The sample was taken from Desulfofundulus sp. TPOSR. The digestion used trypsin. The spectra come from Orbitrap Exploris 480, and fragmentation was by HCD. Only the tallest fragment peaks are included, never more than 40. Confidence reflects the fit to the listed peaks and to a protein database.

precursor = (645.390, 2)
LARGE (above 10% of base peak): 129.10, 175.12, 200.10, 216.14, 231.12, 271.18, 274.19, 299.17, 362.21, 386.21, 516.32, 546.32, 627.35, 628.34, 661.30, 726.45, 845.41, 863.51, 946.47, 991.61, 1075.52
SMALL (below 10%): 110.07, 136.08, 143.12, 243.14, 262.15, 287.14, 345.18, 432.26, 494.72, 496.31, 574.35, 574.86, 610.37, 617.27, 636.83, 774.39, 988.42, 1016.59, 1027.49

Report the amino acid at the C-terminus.
R (arginine).

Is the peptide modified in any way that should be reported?
No, none.

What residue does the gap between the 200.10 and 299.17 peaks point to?
gap=99.07; residue=valine (V); residue mass=99.07

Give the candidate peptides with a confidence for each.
{"AAGVKHPLLEVR": "confident"}

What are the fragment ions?
175.12 [y(1)], 274.19 [y(2)], 516.32 [y(4)], 726.45 [y(6)], 863.51 [y(7)], 432.26 [y(7) 2+], 991.61 [y(8)], 496.31 [y(8) 2+], 574.35 [y(10) 2+], 200.10 [b(3)], 299.17 [b(4)], 1016.59 [b(10)], 386.21 [y(3)-NH3], 546.32 [b(6)-H2O], 271.18 [a(4)], 243.14 [int. LE], 110.07 [Imm-H], 574.86 [y(10) 2+ 13C]

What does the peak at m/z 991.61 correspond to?
m/z 991.61 is identified as y(8), representing the last 8 residues (KHPLLEVR), charge 1+.